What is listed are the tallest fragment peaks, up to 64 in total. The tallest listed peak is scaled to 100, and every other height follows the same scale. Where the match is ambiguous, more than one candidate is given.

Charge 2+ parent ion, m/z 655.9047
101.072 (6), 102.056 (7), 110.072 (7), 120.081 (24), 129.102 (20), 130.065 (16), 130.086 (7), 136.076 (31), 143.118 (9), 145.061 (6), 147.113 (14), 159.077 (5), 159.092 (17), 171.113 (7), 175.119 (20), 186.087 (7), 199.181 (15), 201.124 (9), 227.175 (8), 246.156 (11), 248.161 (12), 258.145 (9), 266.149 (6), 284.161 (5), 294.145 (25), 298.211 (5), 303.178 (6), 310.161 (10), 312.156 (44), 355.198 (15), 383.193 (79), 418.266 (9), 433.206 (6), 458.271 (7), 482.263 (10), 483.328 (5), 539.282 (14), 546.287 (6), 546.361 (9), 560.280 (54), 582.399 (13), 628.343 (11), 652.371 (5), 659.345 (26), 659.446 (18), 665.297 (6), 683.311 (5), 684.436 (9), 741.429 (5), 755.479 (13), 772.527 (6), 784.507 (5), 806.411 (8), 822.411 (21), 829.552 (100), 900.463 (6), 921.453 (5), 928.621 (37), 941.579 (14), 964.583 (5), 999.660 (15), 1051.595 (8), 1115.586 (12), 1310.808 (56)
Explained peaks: 147.113 is y1 +K; 248.161 is y2 +T; 418.266 is y4 +AV; 546.361 is y5 +K; 659.446 is y6 +I; 772.527 is y7 +I; 829.552 is y8 +G; 928.621 is y9 +V; 999.660 is y10 +A; 312.156 is b3 +(pyro)-QTV; 383.193 is b4 +A; 482.263 is b5 +V; 539.282 is b6 +G; 652.371 is b7 +I; 964.583 is b10 +IKA; 129.102 is y1-H2O; 130.086 is y1-NH3; 294.145 is b3-H2O; 284.161 is a3; 355.198 is a4; 1310.808 is prec; 143.118 is internal VA-CO; 171.113 is internal VA; 199.181 is internal II-CO; 201.124 is internal TV; 227.175 is internal II; 101.072 is Q immonium
Suggested sequence: (pyro)-QTVAVGIIKAVTK - very high
Molecular formula: C60H107N15O17
Monoisotopic mass: 1309.7969 Da
Precursor error: -1.6 ppm
Backbone bonds with an ion: 10 of 12
Neutral mass: 1309.795 Da
Order taken from the database: Q1-V3

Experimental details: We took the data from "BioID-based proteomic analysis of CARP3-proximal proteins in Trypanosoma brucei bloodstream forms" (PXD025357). Source species: Trypanosoma brucei. The sample: material: cells; time: bloodstream form. Digestion of the proteins employed trypsin. Note that the instrument was Q Exactive. Peaks come from MaxQuant's processed lists, in which most multiply charged fragments are given as 1+.